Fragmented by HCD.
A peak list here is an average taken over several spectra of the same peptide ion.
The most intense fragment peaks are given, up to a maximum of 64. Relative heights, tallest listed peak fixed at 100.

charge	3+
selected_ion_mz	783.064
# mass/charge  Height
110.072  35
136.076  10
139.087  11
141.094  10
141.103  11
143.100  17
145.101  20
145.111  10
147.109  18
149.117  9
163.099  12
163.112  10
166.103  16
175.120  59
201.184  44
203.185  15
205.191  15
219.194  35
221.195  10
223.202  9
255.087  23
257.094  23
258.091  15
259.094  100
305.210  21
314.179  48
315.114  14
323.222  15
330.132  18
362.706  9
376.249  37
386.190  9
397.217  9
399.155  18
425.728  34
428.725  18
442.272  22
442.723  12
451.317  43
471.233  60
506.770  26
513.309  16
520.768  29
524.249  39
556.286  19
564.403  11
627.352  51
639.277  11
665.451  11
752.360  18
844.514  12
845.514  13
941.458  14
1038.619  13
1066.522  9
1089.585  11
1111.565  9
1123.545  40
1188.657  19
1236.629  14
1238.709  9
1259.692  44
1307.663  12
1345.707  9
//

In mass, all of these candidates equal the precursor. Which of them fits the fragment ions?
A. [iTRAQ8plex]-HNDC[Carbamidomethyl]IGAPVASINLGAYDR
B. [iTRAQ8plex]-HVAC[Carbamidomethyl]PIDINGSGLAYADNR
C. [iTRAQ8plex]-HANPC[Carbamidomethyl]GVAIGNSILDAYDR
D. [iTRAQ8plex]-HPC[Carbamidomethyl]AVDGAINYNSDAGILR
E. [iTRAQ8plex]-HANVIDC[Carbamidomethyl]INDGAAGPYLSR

C fits best. Matched b and y ions per candidate: 3 for A, 2 for B, 19 for C, 2 for D and 5 for E.

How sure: 99%
Interpreted peaks: 110.072 = H immonium, 136.076 = Y immonium, 175.120 = y1, 305.210 = tag ion, 314.179 = b3(2+), 315.114 = internal PC[Carbamidomethyl]G, 362.706 = b4(2+), 442.272 = b1, 442.723 = b5(2+), 471.233 = b6(2+), 513.309 = b2, 520.768 = b7(2+), 524.249 = y4, 556.286 = b8(2+), 627.352 = b3, 639.277 = y5, 752.360 = y6, 941.458 = b6, 1066.522 = y9, 1111.565 = b8, 1123.545 = y10, 1236.629 = y11, 1307.663 = y12